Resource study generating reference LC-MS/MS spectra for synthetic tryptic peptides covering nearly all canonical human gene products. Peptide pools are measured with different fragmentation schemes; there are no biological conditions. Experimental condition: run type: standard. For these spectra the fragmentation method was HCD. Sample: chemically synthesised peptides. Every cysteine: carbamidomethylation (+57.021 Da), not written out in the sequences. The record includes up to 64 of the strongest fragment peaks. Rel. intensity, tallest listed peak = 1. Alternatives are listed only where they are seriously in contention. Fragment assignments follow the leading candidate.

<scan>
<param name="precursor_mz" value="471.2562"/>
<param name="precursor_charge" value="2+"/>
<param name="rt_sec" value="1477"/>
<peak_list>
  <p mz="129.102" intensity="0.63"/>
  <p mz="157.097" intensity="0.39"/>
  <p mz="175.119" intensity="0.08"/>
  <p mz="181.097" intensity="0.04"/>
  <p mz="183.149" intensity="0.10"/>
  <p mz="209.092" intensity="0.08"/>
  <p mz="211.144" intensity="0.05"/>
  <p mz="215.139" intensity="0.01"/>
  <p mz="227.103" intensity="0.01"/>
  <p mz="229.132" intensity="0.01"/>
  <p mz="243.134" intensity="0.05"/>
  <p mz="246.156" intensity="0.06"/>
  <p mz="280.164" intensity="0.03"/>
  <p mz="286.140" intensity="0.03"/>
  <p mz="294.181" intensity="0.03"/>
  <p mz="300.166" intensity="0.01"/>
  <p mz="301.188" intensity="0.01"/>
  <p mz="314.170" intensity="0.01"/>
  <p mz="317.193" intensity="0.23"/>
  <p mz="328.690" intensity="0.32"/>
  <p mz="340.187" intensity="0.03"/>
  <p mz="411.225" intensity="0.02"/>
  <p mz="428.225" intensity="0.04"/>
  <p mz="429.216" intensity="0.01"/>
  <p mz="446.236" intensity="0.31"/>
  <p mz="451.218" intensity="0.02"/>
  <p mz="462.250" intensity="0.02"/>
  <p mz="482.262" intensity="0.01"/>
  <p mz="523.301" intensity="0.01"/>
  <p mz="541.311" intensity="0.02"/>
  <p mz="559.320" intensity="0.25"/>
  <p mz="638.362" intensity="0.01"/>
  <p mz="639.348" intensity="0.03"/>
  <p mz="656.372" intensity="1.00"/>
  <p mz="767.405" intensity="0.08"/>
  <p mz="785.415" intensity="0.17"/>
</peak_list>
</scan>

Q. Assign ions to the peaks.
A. y6+ = 656.372; a2+ = 129.102; b2+ = 157.097; y6++ = 328.690; y4+ = 446.236; y5+ = 559.320; y3+ = 317.193; y7+ = 785.415; int(PL-CO) = 183.149; int(EP-H2O) = 209.092; y1+ = 175.119; y2+ = 246.156; int(PL) = 211.144; int(LE) = 243.134; y4-H2O+ = 428.225; int(EPL) = 340.187; y6-NH3+ = 639.348; y5++ = 280.164; b3+ = 286.140; int(PLEA) = 411.225; p-H2O++ = 462.250; y5-H2O+ = 541.311; y6-H2O+ = 638.362; y3-NH3+ = 300.166; int(LEA) = 314.170; int(PLEAA) = 482.262; int(LE-CO) = 215.139; y2-NH3+ = 229.132; int(EP) = 227.103

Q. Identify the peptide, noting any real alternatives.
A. GVEPLEAAR
Est. probability: 99%
Not ruled out: -

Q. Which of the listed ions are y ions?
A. y1, y2, y3, y4, y5, y6 and y7.